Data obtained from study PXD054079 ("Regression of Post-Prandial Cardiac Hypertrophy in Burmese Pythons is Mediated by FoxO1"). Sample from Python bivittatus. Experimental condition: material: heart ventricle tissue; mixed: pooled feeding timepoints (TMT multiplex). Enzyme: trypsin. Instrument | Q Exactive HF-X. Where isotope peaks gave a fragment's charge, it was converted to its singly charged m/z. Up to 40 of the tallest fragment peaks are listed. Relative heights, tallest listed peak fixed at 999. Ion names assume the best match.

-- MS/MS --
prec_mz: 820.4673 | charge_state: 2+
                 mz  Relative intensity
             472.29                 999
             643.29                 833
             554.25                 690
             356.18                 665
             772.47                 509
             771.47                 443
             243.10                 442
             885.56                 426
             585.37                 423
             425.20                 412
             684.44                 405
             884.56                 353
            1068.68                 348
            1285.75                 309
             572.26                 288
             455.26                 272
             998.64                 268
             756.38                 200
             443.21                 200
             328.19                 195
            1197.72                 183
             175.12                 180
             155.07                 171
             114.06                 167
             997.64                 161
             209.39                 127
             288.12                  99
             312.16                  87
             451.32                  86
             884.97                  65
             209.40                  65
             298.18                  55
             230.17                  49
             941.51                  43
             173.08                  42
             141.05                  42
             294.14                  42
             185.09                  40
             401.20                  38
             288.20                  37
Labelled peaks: 175.12 y1, 288.20 y2, 472.29 y4, 585.37 y5, 684.44 y6, 771.47 y7, 884.56 y8, 997.64 y9, 1068.68 y10, 1197.72 y11, 114.06 b1, 243.10 b2, 356.18 b3, 443.21 b4, 572.26 b5, 643.29 b6, 756.38 b7, 455.26 y4-NH3, 425.20 b4-H2O, 554.25 b5-H2O, 328.19 a3, 185.09 internal-PS, 288.12 internal-SEA, 298.18 internal-LPS, 401.20 internal-LSEA
Putative peptide: [Acetyl]-AELSEALLSVLPSIR - 0.99
Mods: acetylation on the N-terminus; Molecular formula: C73H126N18O24; Calculated monoisotopic mass: 1638.9192 Da; Error: +0.5 ppm; Cleavages seen: 13 of 14; Protein: Ubiquitin carboxyl-terminal hydrolase (USP5, A0A9F2KTG9); Protein's organism: Python bivittatus; Precursor neutral mass: 1638.920 Da